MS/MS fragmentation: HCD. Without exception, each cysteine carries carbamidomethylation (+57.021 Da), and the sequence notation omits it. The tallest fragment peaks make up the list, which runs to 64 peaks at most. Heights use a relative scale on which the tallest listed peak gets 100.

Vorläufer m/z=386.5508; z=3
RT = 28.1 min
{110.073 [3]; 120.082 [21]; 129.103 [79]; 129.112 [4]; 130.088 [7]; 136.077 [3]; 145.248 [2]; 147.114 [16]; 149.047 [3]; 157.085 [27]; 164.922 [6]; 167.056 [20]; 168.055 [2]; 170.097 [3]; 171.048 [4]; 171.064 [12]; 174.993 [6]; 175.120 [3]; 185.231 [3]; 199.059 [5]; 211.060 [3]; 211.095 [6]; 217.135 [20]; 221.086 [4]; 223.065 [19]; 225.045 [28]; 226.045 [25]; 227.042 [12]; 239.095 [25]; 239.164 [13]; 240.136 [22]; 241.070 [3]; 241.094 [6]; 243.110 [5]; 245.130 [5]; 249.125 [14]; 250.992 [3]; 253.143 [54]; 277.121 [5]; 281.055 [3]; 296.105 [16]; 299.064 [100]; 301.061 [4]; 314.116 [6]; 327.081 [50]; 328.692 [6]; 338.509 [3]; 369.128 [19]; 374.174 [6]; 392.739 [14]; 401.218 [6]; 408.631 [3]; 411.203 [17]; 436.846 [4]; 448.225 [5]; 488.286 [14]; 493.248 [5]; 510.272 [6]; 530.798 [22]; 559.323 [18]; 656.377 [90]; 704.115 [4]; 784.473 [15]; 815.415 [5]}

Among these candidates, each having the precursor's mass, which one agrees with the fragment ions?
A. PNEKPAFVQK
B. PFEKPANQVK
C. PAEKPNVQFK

Candidate B. The b and y ions that match come to 2 for A, 10 for B and 2 for C.

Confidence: 99%
Interpreted peaks: 120.082 (immonium F), 129.103 (y1-H2O), 130.088 (y1-NH3), 147.114 (y1), 217.135 (a2), 245.130 (b2), 328.692 (y6²⁺), 374.174 (b3), 392.739 (y7²⁺), 411.203 (int(PANQ)), 448.225 (b8-NH3²⁺), 488.286 (y4), 510.272 (int(PANQV)), 530.798 (y9²⁺), 559.323 (y5), 656.377 (y6), 784.473 (y7)